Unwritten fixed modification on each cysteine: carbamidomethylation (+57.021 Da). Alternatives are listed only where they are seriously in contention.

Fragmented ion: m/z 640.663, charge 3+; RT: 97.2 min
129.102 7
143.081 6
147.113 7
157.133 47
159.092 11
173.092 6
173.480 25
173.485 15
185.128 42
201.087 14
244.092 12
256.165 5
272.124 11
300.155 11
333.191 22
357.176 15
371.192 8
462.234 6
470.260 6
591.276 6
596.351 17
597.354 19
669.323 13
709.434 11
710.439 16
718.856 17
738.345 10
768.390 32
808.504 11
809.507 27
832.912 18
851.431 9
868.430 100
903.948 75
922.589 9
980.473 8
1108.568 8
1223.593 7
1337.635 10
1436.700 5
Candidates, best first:
1. IAAEVVNDKELFEEWK: 99%
Molecular formula: C88H134N20O28
Intensity explained: 74%
Bonds covered: 15 of 15
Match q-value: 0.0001
Observed mass: 1918.967 Da
Labelled peaks:
129.102 7 y1-H2O
143.081 6 int. AA
147.113 7 y1
157.133 47 a2
159.092 11 immonium W
173.092 6 int. AE-CO
173.480 25 n/a
173.485 15 n/a
185.128 42 b2
201.087 14 int. AE
244.092 12 n/a
256.165 5 b3
272.124 11 int. AAE
300.155 11 int. AEV
333.191 22 y2
357.176 15 n/a
371.192 8 int. AAEV
462.234 6 y3
470.260 6 n/a
591.276 6 y4
596.351 17 n/a
597.354 19 n/a
669.323 13 y10++
709.434 11 n/a
710.439 16 n/a
718.856 17 y11++
738.345 10 y5
768.390 32 y12++
808.504 11 n/a
809.507 27 n/a
832.912 18 y13++
851.431 9 y6
868.430 100 y14++
903.948 75 y15++
922.589 9 n/a
980.473 8 y7
1108.568 8 y8
1223.593 7 y9
1337.635 10 y10
1436.700 5 y11
Looks chimeric with: GADLIVIPAGVPR, charge 2, m/z 639.38; its peaks: 244.092 b3 | 357.176 b4 | 470.260 b5 | 596.351 y6 | 709.434 y7 | 808.504 y8

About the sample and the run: Sample from Chlamydomonas reinhardtii. Sample conditions: material: soluble secretome of mating gametes; extract: SDS-PAGE gel slice, tryptic digest. Enzymatic digestion was performed using trypsin. Note that the data were acquired on Orbitrap Fusion with HCD fragmentation.